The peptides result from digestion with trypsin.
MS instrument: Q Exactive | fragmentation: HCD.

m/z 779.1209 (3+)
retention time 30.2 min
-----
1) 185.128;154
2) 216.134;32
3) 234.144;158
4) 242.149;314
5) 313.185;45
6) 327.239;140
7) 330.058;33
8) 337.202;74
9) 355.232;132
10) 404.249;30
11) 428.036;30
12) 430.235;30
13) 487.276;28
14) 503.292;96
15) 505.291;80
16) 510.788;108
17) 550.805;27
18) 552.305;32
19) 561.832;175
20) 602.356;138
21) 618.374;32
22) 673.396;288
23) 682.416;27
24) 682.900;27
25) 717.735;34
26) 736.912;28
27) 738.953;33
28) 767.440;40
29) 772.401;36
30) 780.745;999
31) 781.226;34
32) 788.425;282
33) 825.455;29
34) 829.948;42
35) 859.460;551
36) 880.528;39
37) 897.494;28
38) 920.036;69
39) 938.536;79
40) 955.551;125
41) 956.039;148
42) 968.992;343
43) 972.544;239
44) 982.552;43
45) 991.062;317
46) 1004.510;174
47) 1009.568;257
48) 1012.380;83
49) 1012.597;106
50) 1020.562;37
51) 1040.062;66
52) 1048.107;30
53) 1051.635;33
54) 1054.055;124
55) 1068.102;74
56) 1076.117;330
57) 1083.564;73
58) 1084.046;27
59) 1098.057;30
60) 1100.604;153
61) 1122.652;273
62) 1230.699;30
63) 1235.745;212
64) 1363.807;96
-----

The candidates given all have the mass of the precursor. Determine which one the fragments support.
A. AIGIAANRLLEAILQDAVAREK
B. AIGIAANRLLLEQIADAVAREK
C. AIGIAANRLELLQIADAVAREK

C
Matched ions (b and y): 16 for A, 24 for B and 26 for C.

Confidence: 99%
Peaks accounted for: 185.13 is b2 | 242.15 is b3 | 313.19 is int QIA | 327.24 is a4 | 337.20 is y6^2+ | 355.23 is b4 | 430.24 is y8^2+ | 503.29 is y4 | 505.29 is b10^2+ | 550.81 is y10^2+ | 561.83 is b11^2+ | 602.36 is y5 | 618.37 is b12^2+ | 673.40 is y6 | 738.95 is b14^2+ | 767.44 is b8 | 788.43 is y7 | 859.46 is y8 | 880.53 is b9 | 955.55 is y17^2+ | 972.54 is y9 | 982.55 is y18-NH3^2+ | 991.06 is y18^2+ | 1009.57 is b10 | 1076.12 is y20^2+ | 1083.56 is y10-NH3 | 1100.60 is y10 | 1122.65 is b11 | 1235.75 is b12 | 1363.81 is b13